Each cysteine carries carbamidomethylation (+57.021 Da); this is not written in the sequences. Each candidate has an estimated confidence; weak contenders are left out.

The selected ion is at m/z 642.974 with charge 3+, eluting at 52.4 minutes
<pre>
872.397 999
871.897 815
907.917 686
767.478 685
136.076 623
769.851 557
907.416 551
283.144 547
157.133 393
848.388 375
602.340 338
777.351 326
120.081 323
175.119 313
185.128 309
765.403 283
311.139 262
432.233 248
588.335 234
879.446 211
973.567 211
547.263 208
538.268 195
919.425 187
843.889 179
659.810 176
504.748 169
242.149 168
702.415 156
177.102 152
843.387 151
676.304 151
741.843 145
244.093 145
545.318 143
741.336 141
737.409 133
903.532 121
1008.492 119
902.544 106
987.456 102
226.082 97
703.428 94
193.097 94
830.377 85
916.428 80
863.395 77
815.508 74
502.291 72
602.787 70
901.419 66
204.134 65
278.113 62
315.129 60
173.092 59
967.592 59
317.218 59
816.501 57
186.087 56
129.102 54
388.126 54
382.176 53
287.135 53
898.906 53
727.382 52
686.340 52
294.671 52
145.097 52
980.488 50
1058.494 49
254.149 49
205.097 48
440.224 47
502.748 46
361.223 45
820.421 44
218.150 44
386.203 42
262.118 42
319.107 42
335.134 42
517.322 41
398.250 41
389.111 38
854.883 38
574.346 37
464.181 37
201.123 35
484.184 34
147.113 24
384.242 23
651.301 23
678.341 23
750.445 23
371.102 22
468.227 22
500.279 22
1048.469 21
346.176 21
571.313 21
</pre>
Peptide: IAGFGYNEAATEDAWRR, strong
Modifications: none
Elemental formula: C85H123N25O27
Share of listed intensity explained: 50%
Backbone bonds with an ion: 11 of 16
Residues whose order the peaks leave open: A10-D13, A14-R16
Labelled peaks: 175.119 y1 | 588.335 y4 | 294.671 y4^2 | 502.748 y8^2 | 538.268 y9^2 | 602.787 y10^2 | 659.810 y11^2 | 741.336 y12^2 | 769.851 y13^2 | 843.387 y14^2 | 871.897 y15^2 | 907.416 y16^2 | 185.128 b2 | 242.149 b3 | 571.313 y4-NH3 | 686.340 y5-NH3 | 916.428 y7-NH3 | 987.456 y8-NH3 | 1058.494 y9-NH3 | 651.301 y11-NH3^2 | 898.906 y16-NH3^2 | 157.133 a2 | 262.118 int GFG | 315.129 int NEA | 335.134 int GYN | 464.181 int GYNE | 120.081 imm. F | 136.076 imm. Y | 741.843 y12^2 isotope | 843.889 y14^2 isotope | 872.397 y15^2 isotope | 907.917 y16^2 isotope
Likely also present: YFASLVTGQVAK [z=2] - 147.113 y1 | 218.150 y2 | 311.139 b2 | 317.218 y3 | 382.176 b3 | 502.291 y5 | 702.415 y7 | 815.508 y8 | 973.567 y10

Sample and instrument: Sample organism: Mycobacterium tuberculosis TBR27. Protein digestion was performed with trypsin. The spectra were recorded on Q Exactive.